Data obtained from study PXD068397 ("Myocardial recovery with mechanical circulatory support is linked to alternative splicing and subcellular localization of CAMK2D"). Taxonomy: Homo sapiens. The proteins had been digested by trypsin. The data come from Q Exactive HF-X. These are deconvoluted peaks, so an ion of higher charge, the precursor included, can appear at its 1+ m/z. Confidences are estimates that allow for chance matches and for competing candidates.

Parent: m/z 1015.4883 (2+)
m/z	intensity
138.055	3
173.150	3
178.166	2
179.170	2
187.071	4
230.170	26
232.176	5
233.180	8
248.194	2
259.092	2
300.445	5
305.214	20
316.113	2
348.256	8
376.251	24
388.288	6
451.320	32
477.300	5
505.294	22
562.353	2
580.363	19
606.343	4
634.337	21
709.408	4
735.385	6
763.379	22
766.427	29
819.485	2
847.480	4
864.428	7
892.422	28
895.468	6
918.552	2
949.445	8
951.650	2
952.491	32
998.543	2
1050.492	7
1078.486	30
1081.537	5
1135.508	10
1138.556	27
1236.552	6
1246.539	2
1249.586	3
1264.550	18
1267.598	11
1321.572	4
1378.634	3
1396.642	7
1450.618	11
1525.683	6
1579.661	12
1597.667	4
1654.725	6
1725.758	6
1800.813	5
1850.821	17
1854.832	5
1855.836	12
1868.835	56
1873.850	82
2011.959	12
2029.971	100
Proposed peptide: (+304.21)-AEEEEGEGEGEEK(+304.21)
Est. probability: 99%
Modifications: a TMTpro tag on the N-terminus and a TMTpro tag on K13
Elemental formula: C71[13C]14H134N16[15N]4O36
Share of listed intensity explained: 68%
Protein: Supervillin (SVIL, O95425)
Residues: 427-439
Protein's organism: Homo sapiens
Stretches of unproven order: none
Interpreted peaks: 187.071 [int(EG)] | 259.092 [int(EE)] | 305.214 [intact tag] | 316.113 [int(EEG)] | 348.256 [a1] | 376.251 [b1] | 451.320 [y1] | 477.300 [a2] | 505.294 [b2] | 562.353 [y2-18] | 580.363 [y2] | 606.343 [a3] | 634.337 [b3] | 709.408 [y3] | 735.385 [a4] | 763.379 [b4] | 766.427 [y4] | 864.428 [a5] | 892.422 [b5] | 895.468 [y5] | 949.445 [b6] | 952.491 [y6] | 1050.492 [a7] | 1078.486 [b7] | 1081.537 [y7] | 1135.508 [b8] | 1138.556 [y8] | 1236.552 [a9] | 1246.539 [b9-18] | 1249.586 [y9-18] | 1264.550 [b9] | 1267.598 [y9] | 1321.572 [b10] | 1378.634 [y10-18] | 1396.642 [y10] | 1450.618 [b11] | 1525.683 [y11] | 1579.661 [b12] | 1654.725 [y12] | 2029.971 [p]